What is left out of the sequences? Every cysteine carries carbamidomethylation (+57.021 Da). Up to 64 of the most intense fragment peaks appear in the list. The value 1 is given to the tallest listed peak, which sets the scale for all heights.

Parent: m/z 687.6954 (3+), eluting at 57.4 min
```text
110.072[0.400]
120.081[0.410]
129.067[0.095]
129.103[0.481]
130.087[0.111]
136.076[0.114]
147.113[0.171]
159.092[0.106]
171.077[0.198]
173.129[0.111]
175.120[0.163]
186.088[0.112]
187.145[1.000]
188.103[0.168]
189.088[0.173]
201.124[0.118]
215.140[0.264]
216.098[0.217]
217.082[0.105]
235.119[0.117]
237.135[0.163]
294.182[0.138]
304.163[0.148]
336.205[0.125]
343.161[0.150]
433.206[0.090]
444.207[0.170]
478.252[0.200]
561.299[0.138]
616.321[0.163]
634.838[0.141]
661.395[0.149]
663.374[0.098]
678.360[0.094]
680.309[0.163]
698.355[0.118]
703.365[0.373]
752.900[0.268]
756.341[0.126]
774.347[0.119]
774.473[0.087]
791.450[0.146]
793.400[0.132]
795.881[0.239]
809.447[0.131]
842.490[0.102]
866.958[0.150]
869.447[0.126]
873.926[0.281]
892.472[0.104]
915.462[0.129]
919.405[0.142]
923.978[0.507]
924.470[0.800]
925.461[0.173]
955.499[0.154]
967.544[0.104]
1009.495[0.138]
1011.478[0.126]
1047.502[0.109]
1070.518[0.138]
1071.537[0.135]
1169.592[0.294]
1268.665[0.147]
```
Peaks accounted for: y1 +R = 175.120; y2 +E = 304.163; y3 +E = 433.206; y4 +K = 561.299; y5 +H = 698.355; y8 +SGL = 955.499; y8++ = 478.252; y9 +D = 1070.518; y10 +V = 1169.592; y11 +V = 1268.665; y11++ = 634.838; y12++ +H = 703.365; y13++ +V = 752.900; y14++ +I = 809.447; y15++ +D = 866.958; y16++ +N = 923.978; y16+++ = 616.321; b2 +TI = 215.140; b4 +ND = 444.207; y16-NH3++ = 915.462; a2 = 187.145; VH internal = 237.135; VHV internal = 336.205; IND internal = 343.161; immonium H = 110.072
Top candidate: TINDIVHVVDSGLHKEER (99%)
Modified residues: none
Formula: C88H145N27O30
Monoisotopic mass: 2060.0651 Da
Intensity explained: 46%
Taxon: Homo sapiens
Residues whose order the peaks leave open: T1-I2, S11-L13

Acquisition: Species sampled: Homo sapiens. The fragments were produced by HCD.